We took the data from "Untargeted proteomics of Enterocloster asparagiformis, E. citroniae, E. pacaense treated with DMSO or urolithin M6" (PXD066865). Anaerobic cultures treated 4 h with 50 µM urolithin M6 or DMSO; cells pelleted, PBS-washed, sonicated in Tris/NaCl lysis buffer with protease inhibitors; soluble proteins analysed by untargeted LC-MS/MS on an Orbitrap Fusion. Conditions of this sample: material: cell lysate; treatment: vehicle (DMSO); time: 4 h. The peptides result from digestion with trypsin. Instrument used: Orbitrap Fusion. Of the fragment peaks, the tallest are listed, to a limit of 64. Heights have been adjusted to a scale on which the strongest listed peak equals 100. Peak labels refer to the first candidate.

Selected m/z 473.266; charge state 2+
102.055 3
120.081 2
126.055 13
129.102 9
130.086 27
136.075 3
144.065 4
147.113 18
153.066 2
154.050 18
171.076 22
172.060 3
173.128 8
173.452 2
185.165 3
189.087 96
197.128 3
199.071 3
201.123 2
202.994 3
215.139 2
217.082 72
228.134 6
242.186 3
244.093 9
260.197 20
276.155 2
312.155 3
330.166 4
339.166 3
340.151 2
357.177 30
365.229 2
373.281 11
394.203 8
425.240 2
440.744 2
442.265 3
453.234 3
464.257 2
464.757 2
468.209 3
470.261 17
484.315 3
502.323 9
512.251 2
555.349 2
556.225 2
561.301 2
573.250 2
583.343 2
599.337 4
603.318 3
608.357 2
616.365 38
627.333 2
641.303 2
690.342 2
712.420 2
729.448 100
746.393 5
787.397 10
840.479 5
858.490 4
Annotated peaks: y1 = 147.113; y2 = 260.197; y3 = 373.281; y4 = 502.323; y5 = 616.365; y6 = 729.448; y6^2 = 365.229; y7 = 858.490; b2 = 217.082; b3 = 330.166; b5 = 573.250; y1-18 = 129.102; y1-17 = 130.086; y2-18 = 242.186; y4-18 = 484.315; y5-17 = 599.337; y6-17 = 712.420; y7-18 = 840.479; b2-18 = 199.071; b3-18 = 312.155; b5-17 = 556.225; a2 = 189.087; prec-18^2 = 464.257; prec-17^2 = 464.757; internal LN = 228.134; internal NE = 244.093; internal ELN-18 = 339.166; internal ELN = 357.177; internal LNEI = 470.261; immonium E = 102.055
Match: SELNEILK, probability 99%
Molecular formula: C41H72N10O15
Backbone bonds with an ion: 7 of 7
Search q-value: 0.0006